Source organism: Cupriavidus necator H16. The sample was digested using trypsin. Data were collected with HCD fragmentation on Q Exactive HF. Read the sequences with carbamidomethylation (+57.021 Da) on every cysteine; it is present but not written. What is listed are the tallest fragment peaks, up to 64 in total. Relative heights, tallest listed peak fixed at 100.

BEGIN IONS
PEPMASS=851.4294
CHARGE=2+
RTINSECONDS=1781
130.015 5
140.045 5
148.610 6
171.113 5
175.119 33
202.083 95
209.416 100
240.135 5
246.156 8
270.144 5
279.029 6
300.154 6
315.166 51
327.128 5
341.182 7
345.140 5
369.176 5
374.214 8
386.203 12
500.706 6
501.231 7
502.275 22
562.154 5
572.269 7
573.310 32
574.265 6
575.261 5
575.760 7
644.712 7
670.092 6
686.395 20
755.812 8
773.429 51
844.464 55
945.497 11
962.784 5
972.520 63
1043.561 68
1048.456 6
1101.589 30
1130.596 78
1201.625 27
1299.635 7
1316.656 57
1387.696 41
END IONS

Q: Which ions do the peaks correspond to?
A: 175.119 = y1, 246.156 = y2, 374.214 = y3, 502.275 = y4, 573.310 = y5, 686.395 = y6, 773.429 = y7, 844.464 = y8, 972.520 = y9, 1043.561 = y10, 1130.596 = y11, 1201.625 = y12, 1316.656 = y13, 1387.696 = y14, 202.083 = b2, 315.166 = b3, 386.203 = b4, 501.231 = b5, 572.269 = b6, 1299.635 = y13-NH3, 369.176 = b4-NH3, 300.154 = internal IAN[+0.9840], 345.140 = internal AN[+0.9840]AS

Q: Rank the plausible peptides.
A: SNIAN[+0.9840]ASAQASIAQQAR [near certain]